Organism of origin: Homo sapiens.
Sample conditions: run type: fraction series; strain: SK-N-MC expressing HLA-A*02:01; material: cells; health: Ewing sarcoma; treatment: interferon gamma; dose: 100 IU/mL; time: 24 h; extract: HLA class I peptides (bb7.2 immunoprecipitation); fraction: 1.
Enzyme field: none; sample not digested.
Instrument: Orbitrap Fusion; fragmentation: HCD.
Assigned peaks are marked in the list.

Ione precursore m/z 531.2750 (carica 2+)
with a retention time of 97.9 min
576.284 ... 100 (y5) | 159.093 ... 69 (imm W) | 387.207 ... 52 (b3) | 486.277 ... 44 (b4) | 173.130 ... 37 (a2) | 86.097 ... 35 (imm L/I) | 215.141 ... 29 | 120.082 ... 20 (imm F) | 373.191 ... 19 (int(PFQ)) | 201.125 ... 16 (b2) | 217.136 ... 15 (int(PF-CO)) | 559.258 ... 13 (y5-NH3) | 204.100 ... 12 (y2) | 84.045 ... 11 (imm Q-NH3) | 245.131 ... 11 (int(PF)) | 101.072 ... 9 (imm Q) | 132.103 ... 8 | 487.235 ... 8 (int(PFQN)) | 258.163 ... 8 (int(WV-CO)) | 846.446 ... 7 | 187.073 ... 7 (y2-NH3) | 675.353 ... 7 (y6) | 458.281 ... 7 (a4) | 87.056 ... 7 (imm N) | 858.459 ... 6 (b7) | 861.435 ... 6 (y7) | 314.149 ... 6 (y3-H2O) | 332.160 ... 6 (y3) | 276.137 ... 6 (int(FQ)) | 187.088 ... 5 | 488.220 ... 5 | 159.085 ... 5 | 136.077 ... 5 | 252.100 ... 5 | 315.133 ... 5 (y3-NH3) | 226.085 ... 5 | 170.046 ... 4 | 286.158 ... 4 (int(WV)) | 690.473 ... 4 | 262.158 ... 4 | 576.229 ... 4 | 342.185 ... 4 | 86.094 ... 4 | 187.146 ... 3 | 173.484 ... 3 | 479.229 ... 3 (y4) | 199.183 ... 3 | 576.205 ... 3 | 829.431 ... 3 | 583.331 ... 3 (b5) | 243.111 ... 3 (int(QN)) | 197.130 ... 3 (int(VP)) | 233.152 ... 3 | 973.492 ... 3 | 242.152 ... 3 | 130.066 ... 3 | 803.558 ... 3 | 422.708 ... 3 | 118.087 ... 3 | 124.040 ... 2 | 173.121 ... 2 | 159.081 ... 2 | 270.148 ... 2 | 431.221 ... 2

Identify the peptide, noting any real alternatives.
1. SLWVPFQNA | secure

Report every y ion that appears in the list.
y2, y3, y4, y5, y6 and y7.

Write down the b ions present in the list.
b2, b3, b4, b5 and b7.